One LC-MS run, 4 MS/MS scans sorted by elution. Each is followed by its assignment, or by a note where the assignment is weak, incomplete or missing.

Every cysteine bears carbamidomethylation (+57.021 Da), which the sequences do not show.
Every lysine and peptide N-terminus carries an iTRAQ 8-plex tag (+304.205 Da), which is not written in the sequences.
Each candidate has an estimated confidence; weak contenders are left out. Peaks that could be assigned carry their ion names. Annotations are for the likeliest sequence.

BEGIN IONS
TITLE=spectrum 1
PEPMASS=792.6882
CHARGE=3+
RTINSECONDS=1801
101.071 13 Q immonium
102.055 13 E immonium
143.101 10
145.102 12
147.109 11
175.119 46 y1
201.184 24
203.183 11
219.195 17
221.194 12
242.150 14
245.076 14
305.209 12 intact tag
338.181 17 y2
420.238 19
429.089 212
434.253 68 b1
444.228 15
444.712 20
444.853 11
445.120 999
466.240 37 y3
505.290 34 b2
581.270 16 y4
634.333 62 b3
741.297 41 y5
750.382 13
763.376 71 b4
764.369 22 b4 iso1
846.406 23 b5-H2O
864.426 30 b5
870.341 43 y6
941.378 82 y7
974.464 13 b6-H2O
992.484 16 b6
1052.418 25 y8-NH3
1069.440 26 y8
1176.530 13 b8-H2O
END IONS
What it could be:
  EAEETQN(deam)SLQAECDQYR [0.90]
Molecular formula: C89[13C]7H150N27[15N]O40S
Precursor error: -2.6 ppm
Explained intensity: 34%
Protein match: Ribosome-binding protein 1 (Rrbp1, F1M853)

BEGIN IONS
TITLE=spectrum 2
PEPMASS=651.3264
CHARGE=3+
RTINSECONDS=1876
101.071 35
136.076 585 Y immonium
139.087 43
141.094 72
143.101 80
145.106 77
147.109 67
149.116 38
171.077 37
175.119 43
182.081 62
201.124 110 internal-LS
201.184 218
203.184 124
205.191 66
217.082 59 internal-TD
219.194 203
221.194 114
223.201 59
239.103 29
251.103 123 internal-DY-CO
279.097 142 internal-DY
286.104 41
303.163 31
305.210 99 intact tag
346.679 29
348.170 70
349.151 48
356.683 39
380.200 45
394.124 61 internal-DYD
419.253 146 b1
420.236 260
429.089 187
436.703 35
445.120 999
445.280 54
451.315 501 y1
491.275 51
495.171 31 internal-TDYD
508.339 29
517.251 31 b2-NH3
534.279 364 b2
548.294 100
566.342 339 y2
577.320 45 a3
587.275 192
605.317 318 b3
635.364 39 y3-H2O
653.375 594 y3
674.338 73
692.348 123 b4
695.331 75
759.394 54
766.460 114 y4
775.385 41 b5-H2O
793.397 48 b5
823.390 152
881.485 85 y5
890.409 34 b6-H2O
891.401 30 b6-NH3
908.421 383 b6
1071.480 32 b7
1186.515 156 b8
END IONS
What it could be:
  NN(deam)ASTDYDLSDK [0.55]
  N(deam)NASTDYDLSDK [0.45]
Protein match: Large ribosomal subunit protein uL3 (Rpl3, P21531)

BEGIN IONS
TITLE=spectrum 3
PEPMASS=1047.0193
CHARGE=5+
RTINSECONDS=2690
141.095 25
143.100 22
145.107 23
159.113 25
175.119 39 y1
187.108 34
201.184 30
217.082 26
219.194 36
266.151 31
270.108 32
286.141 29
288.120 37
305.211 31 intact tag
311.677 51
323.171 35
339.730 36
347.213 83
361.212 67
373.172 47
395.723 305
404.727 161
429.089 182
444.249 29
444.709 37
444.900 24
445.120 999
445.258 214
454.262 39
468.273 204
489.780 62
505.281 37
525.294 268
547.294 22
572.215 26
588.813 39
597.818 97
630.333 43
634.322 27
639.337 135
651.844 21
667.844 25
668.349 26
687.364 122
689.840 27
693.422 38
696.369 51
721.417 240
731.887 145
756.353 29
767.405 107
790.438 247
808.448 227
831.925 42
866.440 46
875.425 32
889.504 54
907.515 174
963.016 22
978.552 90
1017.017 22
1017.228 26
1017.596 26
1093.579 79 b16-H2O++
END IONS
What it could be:
  GFLLQGFFEFPHLRPLLFLVLLAVHLATLSGNLLILVAVVSVPSR [0.50]
  ALQKM(ox)YLHELSIPILQLGVLIAEVVVESKSLADLYHLR [0.10]
  LACSDTYVNDLM(ox)ILIMGGLIIIIPFLLIVISYVRIISSILK [0.10]

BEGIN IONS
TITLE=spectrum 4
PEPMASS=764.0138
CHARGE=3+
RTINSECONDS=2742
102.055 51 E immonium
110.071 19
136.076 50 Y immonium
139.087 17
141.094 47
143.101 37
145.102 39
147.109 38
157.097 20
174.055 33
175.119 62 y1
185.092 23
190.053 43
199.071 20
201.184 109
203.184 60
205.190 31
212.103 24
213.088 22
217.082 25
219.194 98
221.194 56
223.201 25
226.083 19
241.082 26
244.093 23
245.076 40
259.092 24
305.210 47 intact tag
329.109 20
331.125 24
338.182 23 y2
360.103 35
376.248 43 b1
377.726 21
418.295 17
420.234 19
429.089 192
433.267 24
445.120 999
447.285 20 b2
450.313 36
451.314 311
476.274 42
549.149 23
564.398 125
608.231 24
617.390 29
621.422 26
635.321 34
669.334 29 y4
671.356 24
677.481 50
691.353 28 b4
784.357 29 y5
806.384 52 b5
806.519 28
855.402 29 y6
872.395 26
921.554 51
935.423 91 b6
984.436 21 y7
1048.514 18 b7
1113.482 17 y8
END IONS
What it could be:
  AAEDDELEEEADW(diox)IYR [0.40]

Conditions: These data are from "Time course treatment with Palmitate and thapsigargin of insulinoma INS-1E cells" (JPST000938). Source species: Rattus rattus. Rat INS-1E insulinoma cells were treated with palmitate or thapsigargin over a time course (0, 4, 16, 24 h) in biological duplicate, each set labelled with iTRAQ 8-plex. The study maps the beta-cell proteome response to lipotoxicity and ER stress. Conditions of this sample: material: INS-1E insulinoma cells; strain: INS-1E. The peptides result from digestion with trypsin. Spectra were acquired by HCD fragmentation; the instrument was LTQ Orbitrap Velos.